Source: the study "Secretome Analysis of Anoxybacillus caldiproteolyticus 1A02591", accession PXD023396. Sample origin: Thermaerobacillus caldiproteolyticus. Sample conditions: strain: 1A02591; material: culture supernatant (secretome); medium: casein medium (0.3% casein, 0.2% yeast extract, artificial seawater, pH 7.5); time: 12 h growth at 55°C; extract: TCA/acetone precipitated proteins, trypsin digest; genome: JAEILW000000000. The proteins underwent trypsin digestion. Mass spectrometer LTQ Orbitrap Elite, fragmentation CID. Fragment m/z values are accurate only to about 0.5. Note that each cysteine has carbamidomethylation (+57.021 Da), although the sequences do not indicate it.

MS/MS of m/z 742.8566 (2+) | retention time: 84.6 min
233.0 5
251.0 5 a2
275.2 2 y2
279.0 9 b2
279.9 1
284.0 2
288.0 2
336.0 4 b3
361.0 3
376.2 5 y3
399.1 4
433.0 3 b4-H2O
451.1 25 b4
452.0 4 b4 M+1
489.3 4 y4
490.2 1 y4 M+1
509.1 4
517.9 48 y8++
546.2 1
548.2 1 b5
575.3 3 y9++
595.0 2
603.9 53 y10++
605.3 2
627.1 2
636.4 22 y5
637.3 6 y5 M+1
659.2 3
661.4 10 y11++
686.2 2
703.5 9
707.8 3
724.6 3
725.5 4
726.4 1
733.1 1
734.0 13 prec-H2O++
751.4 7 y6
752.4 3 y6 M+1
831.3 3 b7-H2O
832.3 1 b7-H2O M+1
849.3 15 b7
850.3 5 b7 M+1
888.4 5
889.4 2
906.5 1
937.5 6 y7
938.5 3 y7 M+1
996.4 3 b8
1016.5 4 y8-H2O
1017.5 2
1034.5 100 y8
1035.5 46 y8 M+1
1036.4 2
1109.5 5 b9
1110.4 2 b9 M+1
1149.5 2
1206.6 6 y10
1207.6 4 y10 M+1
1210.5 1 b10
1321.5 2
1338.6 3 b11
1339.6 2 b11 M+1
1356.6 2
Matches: {"YDGDPWDFITKK": "99%"}
PTMs: none | Molecular formula: C70H97N15O21 | Mass error: +0.2 ppm | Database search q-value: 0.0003 | Source protein: long-chain-alcohol dehydrogenase (HNR31_002379, A0A7W0C0N7) | Taxon: Thermaerobacillus caldiproteolyticus | Neutral mass: 1483.699 Da | Order taken from the database: none